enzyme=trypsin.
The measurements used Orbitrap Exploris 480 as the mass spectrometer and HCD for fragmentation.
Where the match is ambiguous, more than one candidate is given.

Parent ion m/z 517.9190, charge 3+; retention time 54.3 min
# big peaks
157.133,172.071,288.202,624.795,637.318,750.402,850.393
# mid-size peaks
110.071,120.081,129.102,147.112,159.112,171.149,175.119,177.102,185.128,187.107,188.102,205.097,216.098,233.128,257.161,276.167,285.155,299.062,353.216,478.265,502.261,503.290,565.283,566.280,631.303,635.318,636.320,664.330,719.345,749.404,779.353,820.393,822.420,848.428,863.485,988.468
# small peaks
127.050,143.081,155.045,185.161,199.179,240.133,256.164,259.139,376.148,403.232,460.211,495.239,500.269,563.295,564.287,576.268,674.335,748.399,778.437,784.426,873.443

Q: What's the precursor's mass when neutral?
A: From (m/z − 1.00728) × 3 we get 1550.735 Da.

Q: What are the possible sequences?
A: GFVPYDNKEPETR
Estimated confidence: 0.99

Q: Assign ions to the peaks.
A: y_1 at 175.12, y_2 at 276.17, y_4 at 502.26, y_5 at 631.30, y_7 at 873.44, y_8 at 988.47, y_9++ at 576.27, y_10++ at 624.80, y_11++ at 674.34, b_2 at 205.10, b_5 at 564.29, y_2-NH3 at 259.14, a_2 at 177.10, int PYD at 376.15, imm F at 120.08
Another precursor seems to contribute: ALADADPYAK [z=2] - y_1 at 147.11, b_2 at 185.13, b_3 at 256.16, y_4 at 478.27, y_6 at 664.33, y_7 at 779.35, y_8 at 850.39